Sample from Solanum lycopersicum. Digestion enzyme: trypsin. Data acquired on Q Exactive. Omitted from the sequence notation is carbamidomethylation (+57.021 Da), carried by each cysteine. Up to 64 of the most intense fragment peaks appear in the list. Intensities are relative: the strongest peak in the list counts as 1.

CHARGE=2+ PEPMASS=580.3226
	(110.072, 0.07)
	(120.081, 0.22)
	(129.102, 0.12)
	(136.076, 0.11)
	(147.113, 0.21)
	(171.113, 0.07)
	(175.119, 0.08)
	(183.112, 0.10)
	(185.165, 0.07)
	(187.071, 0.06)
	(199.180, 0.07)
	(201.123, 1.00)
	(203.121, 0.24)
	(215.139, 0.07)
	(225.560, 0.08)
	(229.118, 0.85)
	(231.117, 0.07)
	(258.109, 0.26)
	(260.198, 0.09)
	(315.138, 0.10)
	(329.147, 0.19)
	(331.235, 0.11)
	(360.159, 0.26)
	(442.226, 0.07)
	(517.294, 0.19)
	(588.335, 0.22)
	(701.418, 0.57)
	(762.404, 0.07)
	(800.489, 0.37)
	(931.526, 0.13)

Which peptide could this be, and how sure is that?
DLMVIAGEALK (very strong)

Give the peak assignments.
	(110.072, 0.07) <?>
	(120.081, 0.22) <?>
	(129.102, 0.12) <y1-H2O>
	(136.076, 0.11) <?>
	(147.113, 0.21) <y1>
	(171.113, 0.07) <?>
	(175.119, 0.08) <?>
	(183.112, 0.10) <?>
	(185.165, 0.07) <?>
	(187.071, 0.06) <int(GE)>
	(199.180, 0.07) <?>
	(201.123, 1.00) <a2>
	(203.121, 0.24) <int(MV-CO)>
	(215.139, 0.07) <?>
	(225.560, 0.08) <?>
	(229.118, 0.85) <b2>
	(231.117, 0.07) <int(MV)>
	(258.109, 0.26) <int(AGE)>
	(260.198, 0.09) <y2>
	(315.138, 0.10) <?>
	(329.147, 0.19) <int(AGEA)>
	(331.235, 0.11) <y3>
	(360.159, 0.26) <b3>
	(442.226, 0.07) <?>
	(517.294, 0.19) <y5>
	(588.335, 0.22) <y6>
	(701.418, 0.57) <y7>
	(762.404, 0.07) <?>
	(800.489, 0.37) <y8>
	(931.526, 0.13) <y9>

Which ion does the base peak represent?
At m/z 201.123: a2, corresponding to the first 2 residues (DL), charge 1+, minus CO.